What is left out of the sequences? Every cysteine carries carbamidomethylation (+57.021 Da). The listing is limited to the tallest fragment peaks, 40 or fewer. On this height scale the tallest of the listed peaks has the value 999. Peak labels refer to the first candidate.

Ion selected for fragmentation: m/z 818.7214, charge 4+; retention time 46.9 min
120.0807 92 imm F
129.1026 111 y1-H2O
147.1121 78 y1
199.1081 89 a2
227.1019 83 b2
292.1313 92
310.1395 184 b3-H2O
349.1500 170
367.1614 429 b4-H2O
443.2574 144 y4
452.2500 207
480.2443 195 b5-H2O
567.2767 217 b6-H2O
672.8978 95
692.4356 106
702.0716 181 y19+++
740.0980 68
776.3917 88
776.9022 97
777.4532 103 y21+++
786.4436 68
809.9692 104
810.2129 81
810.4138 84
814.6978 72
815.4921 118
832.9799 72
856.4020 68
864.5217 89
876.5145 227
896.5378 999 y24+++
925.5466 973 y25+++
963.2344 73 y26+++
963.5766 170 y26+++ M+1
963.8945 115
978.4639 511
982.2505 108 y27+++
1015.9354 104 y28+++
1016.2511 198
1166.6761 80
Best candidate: EPTGLSPFLLLPPRPPPARPDKLPELPAQK
Estimated confidence: good
Modified residues: none
Molecular formula: C153H247N39O40
Calculated mass: 3270.8493 Da
Intensity explained: 61%
Neutral mass: 3270.856 Da
Stretches of unproven order: E1-P2, P7-L9, P12-L26, P27-Q29

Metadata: The sample: run type: standard. Spectra were acquired by HCD fragmentation. Sample: chemically synthesised peptides.